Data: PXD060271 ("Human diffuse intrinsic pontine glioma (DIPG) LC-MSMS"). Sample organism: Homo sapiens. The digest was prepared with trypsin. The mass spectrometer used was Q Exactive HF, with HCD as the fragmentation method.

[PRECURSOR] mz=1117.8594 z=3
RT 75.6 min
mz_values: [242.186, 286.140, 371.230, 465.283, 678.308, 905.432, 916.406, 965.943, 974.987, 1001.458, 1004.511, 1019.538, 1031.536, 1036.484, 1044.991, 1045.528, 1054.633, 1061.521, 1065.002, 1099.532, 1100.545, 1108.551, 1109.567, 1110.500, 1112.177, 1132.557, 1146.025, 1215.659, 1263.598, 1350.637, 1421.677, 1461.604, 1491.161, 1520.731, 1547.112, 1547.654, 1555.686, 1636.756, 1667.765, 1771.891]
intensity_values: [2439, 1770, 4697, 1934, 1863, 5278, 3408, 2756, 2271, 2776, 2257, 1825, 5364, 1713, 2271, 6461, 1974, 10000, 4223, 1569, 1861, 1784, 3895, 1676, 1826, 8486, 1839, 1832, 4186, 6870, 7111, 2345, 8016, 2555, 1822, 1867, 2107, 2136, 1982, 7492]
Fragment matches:
- b2, 242.186
- internal-DVA, 286.140
- b3, 371.230
- y6, 678.308
- y8, 905.432
- b17^2+, 916.406
- b18^2+, 965.943
- b19^2+, 1001.458
- y9, 1004.511
- b20-17^2+, 1036.484
- b20^2+, 1044.991
- y10, 1061.521
- b21^2+, 1110.500
- precursor-17^3+, 1112.177
- y11, 1132.557
- b22^2+, 1146.025
- y12, 1263.598
- y13, 1350.637
- y14, 1421.677
- y29^2+, 1491.161
- y15, 1520.731
- y30^2+, 1555.686
Putative peptide: LKEPGGGSFRDDDDINDVASMAGVNLSEESAR [fairly high]
Modifications: none; Formula: C137H219N41O55S; Monoisotopic mass: 3350.5321 Da; Intensity explained: 62%; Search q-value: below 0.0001; Protein match: Transcription initiation factor TFIID subunit 4 (TAF4, O00268); Location: 820-851; Organism: Homo sapiens; Neutral mass: 3350.556 Da